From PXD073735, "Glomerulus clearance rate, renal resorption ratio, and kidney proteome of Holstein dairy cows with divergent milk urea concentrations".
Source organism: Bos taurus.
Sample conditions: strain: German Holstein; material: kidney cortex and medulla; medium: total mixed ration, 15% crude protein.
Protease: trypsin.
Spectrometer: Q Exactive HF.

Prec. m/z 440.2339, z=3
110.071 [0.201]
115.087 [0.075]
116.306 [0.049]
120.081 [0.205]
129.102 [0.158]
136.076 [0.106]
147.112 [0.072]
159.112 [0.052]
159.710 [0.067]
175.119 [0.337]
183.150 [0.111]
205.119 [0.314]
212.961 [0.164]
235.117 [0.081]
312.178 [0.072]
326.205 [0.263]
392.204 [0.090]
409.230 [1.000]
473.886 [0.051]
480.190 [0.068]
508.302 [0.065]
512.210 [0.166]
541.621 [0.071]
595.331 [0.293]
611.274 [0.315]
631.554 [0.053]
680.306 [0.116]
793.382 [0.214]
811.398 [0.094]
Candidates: {"TSHGEVISVPHR": "99%"}
PTMs: none
Elemental formula: C56H91N19O18
Monoisotopic mass: 1317.6789 Da
Error: +0.7 ppm
Explained intensity: 66%
Protein match: Metaxin-1 (MTX1, Q2TBS1)
Residues: 58-69
Species: Bos taurus
Measured neutral mass: 1317.680 Da
Interpreted peaks:
  110.071 imm. H
  175.119 y1
  205.119 y3^2+
  235.117 PH internal
  312.178 y2
  392.204 y3-NH3
  409.230 y3
  508.302 y4
  512.210 b5
  595.331 y5
  611.274 b6
  793.382 b8-H2O
  811.398 b8